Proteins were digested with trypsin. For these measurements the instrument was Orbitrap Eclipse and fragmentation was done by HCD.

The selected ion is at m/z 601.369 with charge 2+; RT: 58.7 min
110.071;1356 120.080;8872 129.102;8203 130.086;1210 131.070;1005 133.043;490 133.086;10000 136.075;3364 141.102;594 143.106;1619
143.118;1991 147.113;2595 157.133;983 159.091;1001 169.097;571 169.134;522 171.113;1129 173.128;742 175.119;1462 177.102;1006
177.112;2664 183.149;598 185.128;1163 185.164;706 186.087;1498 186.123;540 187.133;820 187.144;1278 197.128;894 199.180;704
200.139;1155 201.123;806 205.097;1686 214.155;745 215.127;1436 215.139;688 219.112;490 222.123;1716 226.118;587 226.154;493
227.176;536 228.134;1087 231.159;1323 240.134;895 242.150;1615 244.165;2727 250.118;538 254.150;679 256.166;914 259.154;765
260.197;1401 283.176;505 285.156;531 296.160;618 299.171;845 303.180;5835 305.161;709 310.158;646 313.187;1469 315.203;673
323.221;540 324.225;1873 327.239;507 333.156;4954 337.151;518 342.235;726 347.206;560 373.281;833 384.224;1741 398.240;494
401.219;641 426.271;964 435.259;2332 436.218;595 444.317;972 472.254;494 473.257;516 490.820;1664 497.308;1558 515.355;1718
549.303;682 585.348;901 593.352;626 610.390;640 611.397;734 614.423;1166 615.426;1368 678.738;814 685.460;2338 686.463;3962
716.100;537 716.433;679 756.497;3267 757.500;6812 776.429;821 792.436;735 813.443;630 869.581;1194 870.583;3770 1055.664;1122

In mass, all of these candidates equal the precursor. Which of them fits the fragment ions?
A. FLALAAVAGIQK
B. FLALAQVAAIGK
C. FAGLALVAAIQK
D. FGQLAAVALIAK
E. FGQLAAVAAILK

E. Matched b and y ions: 1 for A, 1 for B, 3 for C, 9 for D and 11 for E.

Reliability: high, 99%
Interpreted peaks: 147.113 (y1), 260.197 (y2), 373.281 (y3), 444.317 (y4), 515.355 (y5), 614.423 (y6), 685.460 (y7), 756.497 (y8), 869.581 (y9), 205.097 (b2), 333.156 (b3), 129.102 (y1-H2O), 130.086 (y1-NH3), 177.102 (a2), 305.161 (a3), 242.150 (AAV internal), 256.166 (LAA internal), 299.171 (GQL internal), 313.187 (QLA internal), 384.224 (QLAA internal), 120.080 (imm(F))